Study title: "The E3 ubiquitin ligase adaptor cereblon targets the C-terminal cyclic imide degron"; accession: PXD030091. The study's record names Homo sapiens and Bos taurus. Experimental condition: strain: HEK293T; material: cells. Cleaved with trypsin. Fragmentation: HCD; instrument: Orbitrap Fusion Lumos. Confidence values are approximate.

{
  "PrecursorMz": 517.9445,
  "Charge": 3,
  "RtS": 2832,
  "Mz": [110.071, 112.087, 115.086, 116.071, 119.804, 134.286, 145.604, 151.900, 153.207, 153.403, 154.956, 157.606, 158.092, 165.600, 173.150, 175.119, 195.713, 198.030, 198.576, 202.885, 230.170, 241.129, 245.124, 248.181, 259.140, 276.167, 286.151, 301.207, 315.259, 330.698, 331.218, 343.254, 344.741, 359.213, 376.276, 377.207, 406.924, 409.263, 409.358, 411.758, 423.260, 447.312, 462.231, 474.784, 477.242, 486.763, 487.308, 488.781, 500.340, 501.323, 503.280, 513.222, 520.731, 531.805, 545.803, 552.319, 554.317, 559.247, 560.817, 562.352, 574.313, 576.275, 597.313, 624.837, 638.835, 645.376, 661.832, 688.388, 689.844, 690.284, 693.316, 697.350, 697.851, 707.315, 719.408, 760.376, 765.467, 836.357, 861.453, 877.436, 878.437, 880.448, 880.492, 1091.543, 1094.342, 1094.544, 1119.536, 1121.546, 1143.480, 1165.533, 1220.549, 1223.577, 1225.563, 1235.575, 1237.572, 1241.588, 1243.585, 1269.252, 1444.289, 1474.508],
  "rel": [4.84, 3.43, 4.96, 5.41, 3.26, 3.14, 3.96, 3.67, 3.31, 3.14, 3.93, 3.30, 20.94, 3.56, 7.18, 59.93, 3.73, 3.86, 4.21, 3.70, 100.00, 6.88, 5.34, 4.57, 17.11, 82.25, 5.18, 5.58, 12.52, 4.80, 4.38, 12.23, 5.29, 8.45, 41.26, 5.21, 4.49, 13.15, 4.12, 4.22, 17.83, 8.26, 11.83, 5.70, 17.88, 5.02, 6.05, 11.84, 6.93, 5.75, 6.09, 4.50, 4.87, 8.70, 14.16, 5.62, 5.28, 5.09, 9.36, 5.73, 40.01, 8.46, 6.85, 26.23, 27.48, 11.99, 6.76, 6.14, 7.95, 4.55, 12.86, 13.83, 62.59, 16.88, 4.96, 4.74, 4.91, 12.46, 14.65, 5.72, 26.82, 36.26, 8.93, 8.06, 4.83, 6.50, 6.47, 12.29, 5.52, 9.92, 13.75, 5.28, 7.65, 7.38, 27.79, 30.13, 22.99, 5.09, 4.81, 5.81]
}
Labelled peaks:
| m/z | ion |
|---|---|
| 175.119 | y1 +R |
| 276.167 | y2 +T |
| 462.231 | y4 +GE |
| 576.275 | y5 +N |
| 707.315 | y6 +M |
| 836.357 | y7 +E |
| 597.313 | y8 2+ +K(+229.16) |
| 359.213 | b1 +(+229.16)-E |
| 423.260 | b3 2+ +K(+229.16)E |
| 488.781 | b4 2+ +M |
| 545.803 | b5 2+ +N |
| 574.313 | b6 2+ +G |
| 638.835 | b7 2+ +E |
| 158.092 | y1-NH3 |
| 259.140 | y2-NH3 |
| 559.247 | y5-NH3 |
| 690.284 | y6-NH3 |
| 331.218 | a1 |
| 112.087 | immonium R-NH3 |
| 230.170 | cleaved tag |
Best match: (+229.16)-EK(+229.16)EMNGETR (99%)
Precursor error: -0.8 ppm
Share of listed intensity explained: 39%
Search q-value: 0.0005
Protein match: Nucleolar RNA helicase 2 (DDX21, Q9NR30)
Species: Homo sapiens
Residues whose order the peaks leave open: none